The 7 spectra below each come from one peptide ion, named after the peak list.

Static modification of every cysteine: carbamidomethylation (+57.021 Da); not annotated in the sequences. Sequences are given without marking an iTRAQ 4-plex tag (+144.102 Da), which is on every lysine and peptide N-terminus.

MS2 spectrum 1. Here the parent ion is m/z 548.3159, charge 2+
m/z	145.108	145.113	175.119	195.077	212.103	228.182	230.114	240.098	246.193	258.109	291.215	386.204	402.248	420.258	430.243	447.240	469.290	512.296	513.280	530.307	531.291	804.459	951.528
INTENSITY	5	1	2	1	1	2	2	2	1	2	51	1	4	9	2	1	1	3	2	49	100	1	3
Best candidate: FGSSLVSVR
Match probability: 90%
Modified residues: only the fixed ones; Matched intensity: 3%; Species: Mus musculus; Order not fixed by the main ion series: G2-V8
Fragment ions: tag ion at 145.11; y(1) at 175.12; y(8) at 804.46

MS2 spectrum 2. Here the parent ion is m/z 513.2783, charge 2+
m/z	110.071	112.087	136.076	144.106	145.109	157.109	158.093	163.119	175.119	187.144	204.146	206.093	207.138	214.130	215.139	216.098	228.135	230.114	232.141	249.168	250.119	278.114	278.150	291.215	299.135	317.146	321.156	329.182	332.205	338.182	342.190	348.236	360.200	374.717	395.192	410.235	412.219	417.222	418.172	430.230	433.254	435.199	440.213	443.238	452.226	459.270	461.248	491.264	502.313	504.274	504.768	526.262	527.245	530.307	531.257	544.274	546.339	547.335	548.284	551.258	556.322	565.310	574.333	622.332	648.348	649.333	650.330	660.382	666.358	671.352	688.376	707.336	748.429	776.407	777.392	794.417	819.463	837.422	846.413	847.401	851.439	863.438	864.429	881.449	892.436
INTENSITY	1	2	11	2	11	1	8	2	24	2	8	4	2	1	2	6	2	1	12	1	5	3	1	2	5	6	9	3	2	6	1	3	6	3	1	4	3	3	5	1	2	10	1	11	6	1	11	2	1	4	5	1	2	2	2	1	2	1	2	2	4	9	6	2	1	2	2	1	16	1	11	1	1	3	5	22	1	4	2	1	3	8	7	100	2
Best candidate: SQTLNYR
Match probability: 99%
Modified residues: only the fixed ones; Matched intensity: 56%; Species: Mus musculus; Order not fixed by the main ion series: none
Fragment ions: immonium R-NH3 at 112.09; immonium Y at 136.08; tag ion at 145.11; y(1)-H2O at 157.11; y(1)-NH3 at 158.09; y(1) at 175.12; TL-CO internal at 187.14; a(1) at 204.15; TL internal at 215.14; LN internal at 228.14; QT internal at 230.11; b(1) at 232.14; NY-CO internal at 250.12; NY internal at 278.11; y(2)-NH3 at 321.16; TLN internal at 329.18; a(2) at 332.21; y(2) at 338.18; b(2)-H2O at 342.19; b(2) at 360.20; a(3) at 433.25; y(3)-NH3 at 435.20; b(3)-H2O at 443.24; y(3) at 452.23; b(3) at 461.25; prec-H2O++ at 504.27; prec-NH3++ at 504.77; a(4) at 546.34; y(4)-NH3 at 548.28; b(4)-H2O at 556.32; y(4) at 565.31; b(4) at 574.33; y(5)-H2O at 648.35; y(5)-NH3 at 649.33; a(5) at 660.38; y(5) at 666.36; b(5)-NH3 at 671.35; b(5) at 688.38; y(6)-H2O at 776.41; y(6)-NH3 at 777.39; y(6) at 794.42; b(6) at 851.44

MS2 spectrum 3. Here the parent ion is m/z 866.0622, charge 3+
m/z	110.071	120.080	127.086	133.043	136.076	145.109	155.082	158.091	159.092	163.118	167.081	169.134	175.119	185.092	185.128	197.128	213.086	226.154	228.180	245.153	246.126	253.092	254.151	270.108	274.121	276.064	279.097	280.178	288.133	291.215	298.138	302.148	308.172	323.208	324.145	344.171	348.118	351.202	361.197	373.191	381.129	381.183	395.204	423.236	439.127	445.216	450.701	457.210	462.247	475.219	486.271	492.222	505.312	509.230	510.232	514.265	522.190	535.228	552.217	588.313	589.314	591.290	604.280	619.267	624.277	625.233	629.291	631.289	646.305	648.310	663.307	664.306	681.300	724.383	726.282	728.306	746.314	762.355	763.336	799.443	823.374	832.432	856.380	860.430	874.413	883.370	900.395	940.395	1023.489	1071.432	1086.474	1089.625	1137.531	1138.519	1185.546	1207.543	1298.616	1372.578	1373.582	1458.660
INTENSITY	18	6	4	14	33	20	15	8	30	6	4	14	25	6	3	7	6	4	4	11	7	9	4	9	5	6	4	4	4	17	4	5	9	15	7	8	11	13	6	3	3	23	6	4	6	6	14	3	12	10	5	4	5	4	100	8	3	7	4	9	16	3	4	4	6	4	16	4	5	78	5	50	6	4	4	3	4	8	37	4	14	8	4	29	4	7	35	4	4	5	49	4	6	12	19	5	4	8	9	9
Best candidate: YSDPGPVYDCLVWHDGETWR
Match probability: 99%
Modified residues: only the fixed ones; Matched intensity: 74%; Order not fixed by the main ion series: P4-G5, P6-V7
Fragment ions: immonium H at 110.07; PG-CO internal at 127.09; immonium C(cam) at 133.04; immonium Y at 136.08; tag ion at 145.11; PG internal at 155.08; y(1)-NH3 at 158.09; immonium W at 159.09; PV-CO internal at 169.13; y(1) at 175.12; DP-CO internal at 185.09; PV internal at 197.13; DP internal at 213.09; CL-CO internal at 246.13; HD internal at 253.09; GPV internal at 254.15; DPG internal at 270.11; CL internal at 274.12; DC internal at 276.06; YD internal at 279.10; a(1) at 280.18; TW internal at 288.13; b(1) at 308.17; WH internal at 324.15; y(2)-NH3 at 344.17; PGPV internal at 351.20; y(2) at 361.20; CLV internal at 373.19; b(2) at 395.20; YDC internal at 439.13; y(3)-NH3 at 445.22; y(7)++ at 450.70; y(3) at 462.25; PVYD internal at 475.22; b(3)-H2O at 492.22; b(3) at 510.23; PGPVY internal at 514.27; y(8)-NH3++ at 535.23; y(4) at 591.29; PGPVYD internal at 629.29; y(5)-NH3 at 631.29; y(5) at 648.31; b(5) at 664.31; y(6)-NH3 at 746.31; y(6) at 763.34; a(7) at 832.43; b(7) at 860.43; y(7)-NH3 at 883.37; y(7) at 900.40; b(8) at 1023.49; y(8) at 1086.47; b(9) at 1138.52; y(9) at 1185.55; y(10) at 1298.62; y(11) at 1458.66

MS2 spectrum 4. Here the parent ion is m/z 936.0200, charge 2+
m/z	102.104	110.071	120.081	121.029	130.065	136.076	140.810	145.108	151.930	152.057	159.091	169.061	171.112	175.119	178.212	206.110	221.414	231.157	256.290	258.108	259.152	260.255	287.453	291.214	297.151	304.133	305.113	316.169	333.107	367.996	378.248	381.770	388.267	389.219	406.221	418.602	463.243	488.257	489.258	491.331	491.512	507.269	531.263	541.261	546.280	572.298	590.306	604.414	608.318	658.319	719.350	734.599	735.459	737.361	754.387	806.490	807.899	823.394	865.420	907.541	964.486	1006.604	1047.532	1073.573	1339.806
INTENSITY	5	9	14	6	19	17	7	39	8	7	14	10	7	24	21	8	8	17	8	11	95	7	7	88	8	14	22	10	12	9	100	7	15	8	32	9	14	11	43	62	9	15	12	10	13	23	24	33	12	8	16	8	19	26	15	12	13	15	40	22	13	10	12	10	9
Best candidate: NFTTEQVTAMLLSK
Match probability: 90%
Modified residues: only the fixed ones; Matched intensity: 63%; Species: Mus musculus; Order not fixed by the main ion series: none
Fragment ions: immonium F at 120.08; tag ion at 145.11; a(1) at 231.16; EQ internal at 258.11; b(1) at 259.15; y(1) at 291.21; TAM internal at 304.13; AML internal at 316.17; y(2) at 378.25; b(2) at 406.22; b(3)-H2O at 489.26; y(3) at 491.33; b(3) at 507.27; b(4)-H2O at 590.31; y(4) at 604.41; b(4) at 608.32; b(5)-H2O at 719.35; y(5) at 735.46; b(5) at 737.36; y(6) at 806.49; b(6) at 865.42; y(7) at 907.54; b(7) at 964.49; y(8) at 1006.60; b(8)-H2O at 1047.53

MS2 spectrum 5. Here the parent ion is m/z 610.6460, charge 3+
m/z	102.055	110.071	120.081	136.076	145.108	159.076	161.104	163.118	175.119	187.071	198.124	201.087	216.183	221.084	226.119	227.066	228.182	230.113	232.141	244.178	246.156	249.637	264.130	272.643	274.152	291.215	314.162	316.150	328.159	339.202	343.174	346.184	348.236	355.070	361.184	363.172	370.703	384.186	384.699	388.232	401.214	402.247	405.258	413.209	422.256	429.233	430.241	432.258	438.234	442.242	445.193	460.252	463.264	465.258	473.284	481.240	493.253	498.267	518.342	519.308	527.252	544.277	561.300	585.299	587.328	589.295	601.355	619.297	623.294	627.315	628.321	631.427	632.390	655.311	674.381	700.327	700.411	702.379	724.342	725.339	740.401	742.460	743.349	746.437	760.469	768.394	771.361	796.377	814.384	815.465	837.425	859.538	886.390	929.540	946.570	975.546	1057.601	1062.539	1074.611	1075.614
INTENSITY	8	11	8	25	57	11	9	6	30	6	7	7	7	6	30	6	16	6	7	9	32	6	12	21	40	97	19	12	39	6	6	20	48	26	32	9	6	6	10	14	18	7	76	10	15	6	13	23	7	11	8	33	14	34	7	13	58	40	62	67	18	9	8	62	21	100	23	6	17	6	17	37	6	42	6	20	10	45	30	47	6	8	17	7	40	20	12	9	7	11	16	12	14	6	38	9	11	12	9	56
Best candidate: MHNQIPQITCDGK
Match probability: 99%
Modified residues: only the fixed ones; Matched intensity: 22%; Species: Mus musculus; Order not fixed by the main ion series: M1-H2, P6-Q7
Fragment ions: immonium H at 110.07; tag ion at 145.11; b(3)++ at 264.13; y(1) at 291.22; b(4)++ at 328.16; y(2) at 348.24; b(5)++ at 384.70; b(2) at 413.21; y(3) at 463.26; b(3) at 527.25; y(4) at 623.29; a(4) at 627.32; b(4) at 655.31; y(5) at 724.34; a(5) at 740.40; b(5) at 768.39; y(6) at 837.43; y(8) at 1062.54

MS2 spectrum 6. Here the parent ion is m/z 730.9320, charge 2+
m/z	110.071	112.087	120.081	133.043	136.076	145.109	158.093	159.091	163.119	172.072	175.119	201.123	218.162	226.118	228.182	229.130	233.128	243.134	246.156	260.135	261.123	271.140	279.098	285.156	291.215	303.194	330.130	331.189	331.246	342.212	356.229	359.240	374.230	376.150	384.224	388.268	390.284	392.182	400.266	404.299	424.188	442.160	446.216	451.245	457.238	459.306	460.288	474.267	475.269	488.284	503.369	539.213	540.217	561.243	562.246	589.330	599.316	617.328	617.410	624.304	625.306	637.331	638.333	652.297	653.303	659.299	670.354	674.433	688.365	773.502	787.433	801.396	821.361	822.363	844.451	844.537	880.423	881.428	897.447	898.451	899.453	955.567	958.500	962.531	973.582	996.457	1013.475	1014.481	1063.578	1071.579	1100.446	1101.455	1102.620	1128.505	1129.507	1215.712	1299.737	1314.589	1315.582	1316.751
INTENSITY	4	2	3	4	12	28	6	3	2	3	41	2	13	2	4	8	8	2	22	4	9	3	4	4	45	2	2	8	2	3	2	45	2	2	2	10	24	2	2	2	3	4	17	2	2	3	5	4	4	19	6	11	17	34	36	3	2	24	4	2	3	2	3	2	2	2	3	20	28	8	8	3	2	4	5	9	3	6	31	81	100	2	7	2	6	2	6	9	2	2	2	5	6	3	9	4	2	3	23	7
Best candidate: TLEEAVGNIVK
Match probability: 99%
Modified residues: only the fixed ones; Matched intensity: 37%; Species: Mus musculus; Order not fixed by the main ion series: none
Fragment ions: tag ion at 145.11; a(1) at 218.16; b(1) at 246.16; VGN internal at 271.14; GNI internal at 285.16; y(1) at 291.22; EEA internal at 330.13; a(2) at 331.25; b(2) at 359.24; VGNI internal at 384.22; y(2) at 390.28; a(3) at 460.29; b(3) at 488.28; y(3) at 503.37; a(4) at 589.33; b(4)-H2O at 599.32; b(4) at 617.33; y(4) at 617.41; b(5)-H2O at 670.35; y(5) at 674.43; b(5) at 688.37; y(6) at 773.50; b(6) at 787.43; b(7) at 844.45; y(7) at 844.54; y(8)-H2O at 955.57; b(8) at 958.50; y(8) at 973.58; b(9) at 1071.58; y(9) at 1102.62; y(10) at 1215.71

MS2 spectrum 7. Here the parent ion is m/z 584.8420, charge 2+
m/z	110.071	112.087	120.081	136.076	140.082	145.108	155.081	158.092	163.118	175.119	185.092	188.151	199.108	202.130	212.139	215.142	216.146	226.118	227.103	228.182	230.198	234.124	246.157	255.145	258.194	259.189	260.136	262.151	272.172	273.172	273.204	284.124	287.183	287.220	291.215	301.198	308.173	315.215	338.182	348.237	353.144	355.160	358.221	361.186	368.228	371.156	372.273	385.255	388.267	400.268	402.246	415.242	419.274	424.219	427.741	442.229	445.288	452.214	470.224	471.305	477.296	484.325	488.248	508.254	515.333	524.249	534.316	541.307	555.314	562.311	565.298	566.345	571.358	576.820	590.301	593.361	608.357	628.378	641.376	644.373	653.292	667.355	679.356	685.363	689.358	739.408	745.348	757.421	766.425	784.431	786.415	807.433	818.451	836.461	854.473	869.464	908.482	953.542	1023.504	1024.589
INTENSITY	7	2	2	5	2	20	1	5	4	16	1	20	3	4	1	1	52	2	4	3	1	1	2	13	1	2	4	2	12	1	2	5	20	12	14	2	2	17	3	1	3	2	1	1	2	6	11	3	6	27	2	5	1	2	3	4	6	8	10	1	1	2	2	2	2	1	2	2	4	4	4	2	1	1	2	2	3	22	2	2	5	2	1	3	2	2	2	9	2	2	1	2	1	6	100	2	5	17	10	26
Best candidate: AVPEGSVIPR
Match probability: 99%
Modified residues: only the fixed ones; Matched intensity: 58%; Species: Mus musculus; Order not fixed by the main ion series: none
Fragment ions: immonium R-NH3 at 112.09; tag ion at 145.11; y(1)-NH3 at 158.09; y(1) at 175.12; a(1) at 188.15; PE-CO internal at 199.11; b(1) at 216.15; PE internal at 227.10; y(2)-NH3 at 255.15; y(2) at 272.17; PEG internal at 284.12; a(2) at 287.22; b(2) at 315.22; y(3)-NH3 at 368.23; PEGS internal at 371.16; y(3) at 385.26; y(8)++ at 427.74; PEGSV internal at 470.22; y(4) at 484.33; b(4) at 541.31; y(5) at 571.36; y(6) at 628.38; b(6)-H2O at 667.36; b(6) at 685.36; y(7)-H2O at 739.41; y(7) at 757.42; b(7)-H2O at 766.43; b(7) at 784.43; y(8)-H2O at 836.46; y(8) at 854.47; y(9) at 953.54

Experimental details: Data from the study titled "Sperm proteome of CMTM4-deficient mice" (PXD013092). The analysed material came from Mus musculus. Recorded for this sample: material: sperm; itraq mix: Cmtm4 knockout and wild type. Protease: trypsin. Data acquired on Q Exactive.